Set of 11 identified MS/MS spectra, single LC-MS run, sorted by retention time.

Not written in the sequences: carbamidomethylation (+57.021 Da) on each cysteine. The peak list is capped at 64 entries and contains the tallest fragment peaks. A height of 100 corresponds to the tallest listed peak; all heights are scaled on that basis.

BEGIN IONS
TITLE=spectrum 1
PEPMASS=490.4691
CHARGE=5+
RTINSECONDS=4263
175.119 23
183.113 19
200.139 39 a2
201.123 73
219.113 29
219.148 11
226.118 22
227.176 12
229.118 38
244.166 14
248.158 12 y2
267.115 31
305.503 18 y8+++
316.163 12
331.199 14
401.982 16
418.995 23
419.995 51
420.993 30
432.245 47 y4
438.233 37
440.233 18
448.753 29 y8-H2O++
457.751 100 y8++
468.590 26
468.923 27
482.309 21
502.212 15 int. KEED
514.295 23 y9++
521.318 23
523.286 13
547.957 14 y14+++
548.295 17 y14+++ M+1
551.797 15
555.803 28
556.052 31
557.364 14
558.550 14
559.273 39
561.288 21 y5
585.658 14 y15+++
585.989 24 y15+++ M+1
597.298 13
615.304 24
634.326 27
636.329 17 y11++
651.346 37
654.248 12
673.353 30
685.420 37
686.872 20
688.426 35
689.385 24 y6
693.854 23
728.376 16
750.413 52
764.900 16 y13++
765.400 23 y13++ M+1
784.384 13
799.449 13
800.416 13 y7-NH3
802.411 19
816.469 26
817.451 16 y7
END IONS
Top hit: NLNHTILIKEEDIPQKEPSTK at M+1
Est. probability: 98%
Elemental formula: C107H179N29O36
Organism: Aquifex aeolicus
Residues whose order the peaks leave open: N1-I6, K9-E10, E11-D12, P18-S19, T20-K21

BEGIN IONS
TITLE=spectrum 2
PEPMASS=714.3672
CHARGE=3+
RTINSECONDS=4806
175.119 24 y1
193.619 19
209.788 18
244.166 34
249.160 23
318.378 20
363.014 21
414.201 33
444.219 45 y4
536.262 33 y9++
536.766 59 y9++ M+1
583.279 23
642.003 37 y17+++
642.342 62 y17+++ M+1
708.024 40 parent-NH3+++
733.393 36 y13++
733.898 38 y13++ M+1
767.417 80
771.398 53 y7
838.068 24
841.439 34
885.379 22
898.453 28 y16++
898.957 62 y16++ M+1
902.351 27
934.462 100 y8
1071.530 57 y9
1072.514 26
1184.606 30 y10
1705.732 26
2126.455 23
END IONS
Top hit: NTKDNTPAIIHYEVVPGDR at M+2
Est. probability: 90%
Elemental formula: C93H147N27O31
Organism: Aquifex aeolicus
Residues whose order the peaks leave open: N1-T2, D4-T6, P7-I9, E13-V15, P16-D18

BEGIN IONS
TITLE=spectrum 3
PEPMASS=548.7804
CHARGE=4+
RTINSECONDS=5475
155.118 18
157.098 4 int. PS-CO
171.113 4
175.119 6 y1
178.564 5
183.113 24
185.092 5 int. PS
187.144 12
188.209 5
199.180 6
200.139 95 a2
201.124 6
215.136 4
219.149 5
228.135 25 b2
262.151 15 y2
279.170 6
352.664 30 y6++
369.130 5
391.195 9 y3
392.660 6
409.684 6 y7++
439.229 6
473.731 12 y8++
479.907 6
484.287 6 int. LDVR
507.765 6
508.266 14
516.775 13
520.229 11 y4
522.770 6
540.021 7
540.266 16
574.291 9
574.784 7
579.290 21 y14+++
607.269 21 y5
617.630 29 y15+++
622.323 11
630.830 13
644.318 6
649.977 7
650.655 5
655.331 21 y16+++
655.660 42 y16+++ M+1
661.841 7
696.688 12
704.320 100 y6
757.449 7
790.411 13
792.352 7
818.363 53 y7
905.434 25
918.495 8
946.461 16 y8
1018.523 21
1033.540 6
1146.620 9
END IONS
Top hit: NLLDVREEYIKNPSEESR at M+1
Est. probability: 99%
Elemental formula: C93H151N27O34
Organism: Aquifex aeolicus
Residues whose order the peaks leave open: N1-L2, V5-I10

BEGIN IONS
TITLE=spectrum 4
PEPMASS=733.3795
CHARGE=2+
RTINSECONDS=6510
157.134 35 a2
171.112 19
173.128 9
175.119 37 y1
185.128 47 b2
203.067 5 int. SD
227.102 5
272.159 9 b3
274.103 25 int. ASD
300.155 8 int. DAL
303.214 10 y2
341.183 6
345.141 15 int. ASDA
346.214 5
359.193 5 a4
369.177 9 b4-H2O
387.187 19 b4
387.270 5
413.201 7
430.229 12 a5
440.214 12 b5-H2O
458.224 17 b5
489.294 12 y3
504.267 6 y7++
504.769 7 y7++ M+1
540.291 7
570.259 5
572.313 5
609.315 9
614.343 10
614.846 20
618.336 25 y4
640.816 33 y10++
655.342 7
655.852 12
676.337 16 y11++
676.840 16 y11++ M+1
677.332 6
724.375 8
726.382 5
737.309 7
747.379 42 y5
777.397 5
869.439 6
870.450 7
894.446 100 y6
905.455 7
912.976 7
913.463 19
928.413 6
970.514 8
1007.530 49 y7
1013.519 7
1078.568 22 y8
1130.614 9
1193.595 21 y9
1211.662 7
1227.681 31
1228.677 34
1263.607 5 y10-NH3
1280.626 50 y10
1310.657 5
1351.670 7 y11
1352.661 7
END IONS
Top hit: LASDALFEEWKR at M+1
Est. probability: 99%
Elemental formula: C67H101N17O20
Organism: Aquifex aeolicus
Residues whose order the peaks leave open: none

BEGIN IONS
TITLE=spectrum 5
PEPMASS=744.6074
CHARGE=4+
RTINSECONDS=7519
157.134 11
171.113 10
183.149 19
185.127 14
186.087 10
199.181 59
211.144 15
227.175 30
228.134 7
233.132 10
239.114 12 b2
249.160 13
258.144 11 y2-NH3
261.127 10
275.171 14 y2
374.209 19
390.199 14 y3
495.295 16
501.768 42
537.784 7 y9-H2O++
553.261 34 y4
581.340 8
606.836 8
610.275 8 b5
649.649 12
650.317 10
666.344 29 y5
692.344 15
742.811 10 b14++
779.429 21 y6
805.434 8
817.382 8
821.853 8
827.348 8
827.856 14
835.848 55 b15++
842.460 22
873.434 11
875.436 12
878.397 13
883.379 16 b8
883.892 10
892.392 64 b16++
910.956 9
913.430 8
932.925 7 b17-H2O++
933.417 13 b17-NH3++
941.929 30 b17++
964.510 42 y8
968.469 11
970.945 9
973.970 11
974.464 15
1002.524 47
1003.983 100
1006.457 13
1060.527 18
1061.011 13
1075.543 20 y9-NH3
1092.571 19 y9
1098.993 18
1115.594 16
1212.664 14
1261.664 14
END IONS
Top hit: HTNWAGTDGDDRTGWLVQGQLLYDQK at M+1
Est. probability: 99%
Elemental formula: C130H192N38O43
Organism: Aquifex aeolicus
Residues whose order the peaks leave open: H1-T2, N3-A5, G6-D8, G9-G14, G19-Q20, Q25-K26

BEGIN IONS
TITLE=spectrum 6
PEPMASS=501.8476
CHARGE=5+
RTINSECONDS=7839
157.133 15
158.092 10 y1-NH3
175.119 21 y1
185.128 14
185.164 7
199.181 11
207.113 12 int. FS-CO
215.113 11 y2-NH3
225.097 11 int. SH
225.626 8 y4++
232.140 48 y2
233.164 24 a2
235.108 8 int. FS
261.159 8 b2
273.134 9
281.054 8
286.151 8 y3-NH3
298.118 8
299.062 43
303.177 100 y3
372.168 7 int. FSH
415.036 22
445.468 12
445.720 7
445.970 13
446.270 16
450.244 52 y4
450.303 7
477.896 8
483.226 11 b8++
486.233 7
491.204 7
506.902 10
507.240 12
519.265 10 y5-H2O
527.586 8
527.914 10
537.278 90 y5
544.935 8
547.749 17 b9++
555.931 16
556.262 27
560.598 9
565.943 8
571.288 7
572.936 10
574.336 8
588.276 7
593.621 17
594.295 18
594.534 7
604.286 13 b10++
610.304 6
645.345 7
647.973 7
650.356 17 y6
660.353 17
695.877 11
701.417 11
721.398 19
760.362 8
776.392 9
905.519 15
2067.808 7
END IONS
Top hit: IFSHDEVHELLKDCMLSFAGR at M+1
Est. probability: 99%
Elemental formula: C110H170N30O33S2
Organism: Aquifex aeolicus
Residues whose order the peaks leave open: I1-F2, S3-H8, L11-M15

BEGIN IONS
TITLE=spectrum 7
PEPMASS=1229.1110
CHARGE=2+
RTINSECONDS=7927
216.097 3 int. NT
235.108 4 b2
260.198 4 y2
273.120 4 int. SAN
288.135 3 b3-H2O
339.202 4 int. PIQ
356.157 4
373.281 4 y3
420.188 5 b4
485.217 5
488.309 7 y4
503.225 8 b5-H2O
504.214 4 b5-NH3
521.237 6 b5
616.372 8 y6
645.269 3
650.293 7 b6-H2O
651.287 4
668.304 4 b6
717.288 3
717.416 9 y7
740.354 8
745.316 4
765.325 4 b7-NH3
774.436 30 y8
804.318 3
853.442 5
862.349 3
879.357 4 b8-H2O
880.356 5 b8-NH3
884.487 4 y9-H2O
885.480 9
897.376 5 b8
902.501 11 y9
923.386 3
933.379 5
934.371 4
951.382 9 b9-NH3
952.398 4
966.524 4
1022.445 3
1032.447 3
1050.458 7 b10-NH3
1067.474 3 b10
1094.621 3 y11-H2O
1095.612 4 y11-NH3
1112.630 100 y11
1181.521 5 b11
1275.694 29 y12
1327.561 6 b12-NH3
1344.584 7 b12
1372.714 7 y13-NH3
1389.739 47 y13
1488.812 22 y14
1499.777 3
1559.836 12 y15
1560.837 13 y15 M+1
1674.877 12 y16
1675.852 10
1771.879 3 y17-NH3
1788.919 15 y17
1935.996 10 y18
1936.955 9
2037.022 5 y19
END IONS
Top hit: FSANTFNDAVNYPIQGTGADLLK at M+1
Est. probability: 99%
Elemental formula: C110H166N28O36
Organism: Aquifex aeolicus
Residues whose order the peaks leave open: F1-S2, A3-N4, P13-I14, G18-A19, L22-K23

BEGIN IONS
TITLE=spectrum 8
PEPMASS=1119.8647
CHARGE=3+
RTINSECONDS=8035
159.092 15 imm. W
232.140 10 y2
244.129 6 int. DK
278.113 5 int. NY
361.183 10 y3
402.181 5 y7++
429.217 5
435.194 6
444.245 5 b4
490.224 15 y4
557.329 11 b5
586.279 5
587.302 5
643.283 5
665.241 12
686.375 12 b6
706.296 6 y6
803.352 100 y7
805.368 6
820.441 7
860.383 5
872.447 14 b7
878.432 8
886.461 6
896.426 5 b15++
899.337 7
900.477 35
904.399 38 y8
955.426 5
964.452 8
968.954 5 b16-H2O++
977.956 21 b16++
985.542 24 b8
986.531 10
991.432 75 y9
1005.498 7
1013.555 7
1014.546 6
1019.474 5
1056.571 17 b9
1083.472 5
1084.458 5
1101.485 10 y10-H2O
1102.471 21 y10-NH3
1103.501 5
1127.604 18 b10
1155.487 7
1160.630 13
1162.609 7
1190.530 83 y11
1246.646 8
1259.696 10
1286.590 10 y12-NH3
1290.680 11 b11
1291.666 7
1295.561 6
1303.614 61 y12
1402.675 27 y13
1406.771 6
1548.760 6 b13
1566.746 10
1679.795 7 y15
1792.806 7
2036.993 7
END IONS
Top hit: VTDKIEWLAAYEEENYVIAQSTPTDEEGR at M+1
Est. probability: 99%
Elemental formula: C147H222N36O54
Organism: Aquifex aeolicus
Residues whose order the peaks leave open: V1-K4, A19-Q20, T24-D25, G28-R29

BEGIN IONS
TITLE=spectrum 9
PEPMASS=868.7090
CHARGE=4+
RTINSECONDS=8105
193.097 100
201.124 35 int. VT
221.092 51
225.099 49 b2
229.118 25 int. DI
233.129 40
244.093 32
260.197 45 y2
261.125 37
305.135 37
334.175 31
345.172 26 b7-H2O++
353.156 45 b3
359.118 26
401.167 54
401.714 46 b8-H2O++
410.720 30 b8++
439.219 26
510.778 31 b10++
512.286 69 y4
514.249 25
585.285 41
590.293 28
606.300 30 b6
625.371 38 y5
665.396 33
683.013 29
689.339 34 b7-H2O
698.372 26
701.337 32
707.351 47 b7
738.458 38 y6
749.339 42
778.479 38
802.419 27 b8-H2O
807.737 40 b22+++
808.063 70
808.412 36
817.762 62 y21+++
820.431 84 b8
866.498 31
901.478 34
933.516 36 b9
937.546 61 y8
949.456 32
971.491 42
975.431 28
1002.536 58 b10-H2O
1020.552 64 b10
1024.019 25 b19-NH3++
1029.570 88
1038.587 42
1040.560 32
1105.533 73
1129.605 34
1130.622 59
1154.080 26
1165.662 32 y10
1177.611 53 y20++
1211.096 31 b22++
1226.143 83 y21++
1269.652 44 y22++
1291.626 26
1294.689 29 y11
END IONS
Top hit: HSQPGVTLISPPPHHDIYSIEDLAQLIHDLK at M+1
Est. probability: 99%
Elemental formula: C157H244N42O47
Organism: Aquifex aeolicus
Residues whose order the peaks leave open: H1-S2, P4-V6, P12-I20, A24-Q25, H28-D29, L30-K31

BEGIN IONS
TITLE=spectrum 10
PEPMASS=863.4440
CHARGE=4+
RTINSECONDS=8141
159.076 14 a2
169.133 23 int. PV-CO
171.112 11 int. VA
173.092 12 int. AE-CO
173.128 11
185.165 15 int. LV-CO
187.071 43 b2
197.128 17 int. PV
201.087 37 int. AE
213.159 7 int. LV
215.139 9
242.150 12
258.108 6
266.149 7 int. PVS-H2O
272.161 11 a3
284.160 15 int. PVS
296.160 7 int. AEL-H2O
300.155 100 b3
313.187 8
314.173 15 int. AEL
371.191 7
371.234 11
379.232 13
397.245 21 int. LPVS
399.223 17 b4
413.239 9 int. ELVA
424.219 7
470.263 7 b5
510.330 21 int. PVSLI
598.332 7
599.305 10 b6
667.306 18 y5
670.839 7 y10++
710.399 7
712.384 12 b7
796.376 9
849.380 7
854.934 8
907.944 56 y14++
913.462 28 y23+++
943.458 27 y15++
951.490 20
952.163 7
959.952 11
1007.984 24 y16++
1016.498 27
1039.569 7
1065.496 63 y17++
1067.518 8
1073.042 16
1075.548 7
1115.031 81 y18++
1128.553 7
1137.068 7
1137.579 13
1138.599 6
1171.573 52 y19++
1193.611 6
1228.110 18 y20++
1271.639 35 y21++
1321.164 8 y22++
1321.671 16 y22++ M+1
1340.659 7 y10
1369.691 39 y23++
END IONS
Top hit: GELVAELPVSLIVDEAPVYDRPYKEPEYMK at M+1
Est. probability: 99%
Elemental formula: C158H245N35O49S
Organism: Aquifex aeolicus
Residues whose order the peaks leave open: G1-E2, P17-D20, R21-E25, P26-K30

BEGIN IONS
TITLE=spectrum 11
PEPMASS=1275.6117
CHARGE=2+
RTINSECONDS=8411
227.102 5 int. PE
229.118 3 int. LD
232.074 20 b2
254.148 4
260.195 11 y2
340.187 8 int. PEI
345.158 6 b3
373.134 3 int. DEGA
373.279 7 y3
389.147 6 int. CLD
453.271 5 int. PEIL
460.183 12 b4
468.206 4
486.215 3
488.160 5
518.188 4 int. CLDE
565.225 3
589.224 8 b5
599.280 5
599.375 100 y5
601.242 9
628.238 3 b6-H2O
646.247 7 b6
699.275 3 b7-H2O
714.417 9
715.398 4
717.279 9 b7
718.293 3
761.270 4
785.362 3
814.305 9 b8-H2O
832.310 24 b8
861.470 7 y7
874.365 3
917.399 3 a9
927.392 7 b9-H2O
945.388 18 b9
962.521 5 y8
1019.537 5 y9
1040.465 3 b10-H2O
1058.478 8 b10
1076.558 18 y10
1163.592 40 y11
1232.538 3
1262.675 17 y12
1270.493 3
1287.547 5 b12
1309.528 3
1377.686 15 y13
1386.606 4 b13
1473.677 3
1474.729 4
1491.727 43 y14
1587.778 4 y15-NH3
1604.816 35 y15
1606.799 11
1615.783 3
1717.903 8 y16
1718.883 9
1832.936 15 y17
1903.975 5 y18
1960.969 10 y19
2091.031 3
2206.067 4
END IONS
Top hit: ACLDEGADIINDVSGGTFDPEILK at M+1
Est. probability: 99%
Elemental formula: C109H173N27O41S
Organism: Aquifex aeolicus
Residues whose order the peaks leave open: A1-C2, F18-D19, P20-E21, L23-K24

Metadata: The sample material stems from Aquifex aeolicus. The proteins underwent trypsin digestion. Instrument: Q Exactive, HCD.